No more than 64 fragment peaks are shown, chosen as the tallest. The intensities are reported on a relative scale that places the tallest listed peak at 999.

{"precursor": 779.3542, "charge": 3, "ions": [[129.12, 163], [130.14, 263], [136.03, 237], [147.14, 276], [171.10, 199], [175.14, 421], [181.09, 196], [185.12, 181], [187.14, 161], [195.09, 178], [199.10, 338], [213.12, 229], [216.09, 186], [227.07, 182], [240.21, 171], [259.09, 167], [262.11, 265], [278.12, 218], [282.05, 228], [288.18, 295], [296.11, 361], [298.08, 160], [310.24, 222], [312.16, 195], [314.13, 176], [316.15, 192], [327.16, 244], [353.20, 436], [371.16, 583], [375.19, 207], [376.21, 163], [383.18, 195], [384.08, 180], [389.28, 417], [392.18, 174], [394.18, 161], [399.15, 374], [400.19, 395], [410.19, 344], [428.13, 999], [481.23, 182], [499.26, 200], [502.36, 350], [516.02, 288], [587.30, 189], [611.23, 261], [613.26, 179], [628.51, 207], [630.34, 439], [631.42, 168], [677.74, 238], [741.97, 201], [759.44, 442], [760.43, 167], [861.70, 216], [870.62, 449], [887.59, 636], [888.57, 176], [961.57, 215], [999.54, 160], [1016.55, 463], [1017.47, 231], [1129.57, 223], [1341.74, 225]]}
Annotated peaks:
  428.13 b5
  887.59 y7
  371.16 b4
  1016.55 y8
  870.62 y15-H3PO4++ or y14++
  759.44 y6
  630.34 y5
  353.20 b4-H2O
  175.14 y1
  389.28 y3
  400.19 a5
  296.11 b3-H2O
  502.36 y4
  410.19 b5-H2O
  288.18 y2
  1017.47 y8 13C
  213.12 b2
  1341.74 y11
  1129.57 y9
  499.26 b6
  481.23 b6-H2O
  185.12 a2
  195.09 b2-H2O or y3++
  314.13 b3
  888.57 y7 13C
  631.42 y5 13C
  760.43 y6 13C
  999.54 y8-NH3
Top hit: (-h2o)-ETTGGAPTMS(ph)PDLEQEQLTIR
Chance of being right: 85%
Other candidates: (-h2o)-ETTGGAPT(ph)MSPDLEQEQLTIR - 15%
The fragments leave the site open.
Formula: C94H155N26O39PS
Monoisotopic mass: 2335.0403 Da
Taxon: Mus musculus

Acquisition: The sample under study is from Mus musculus. Instrument = Orbitrap Fusion Lumos. Fragments were measured at unit resolution, so match them within 0.5 m/z.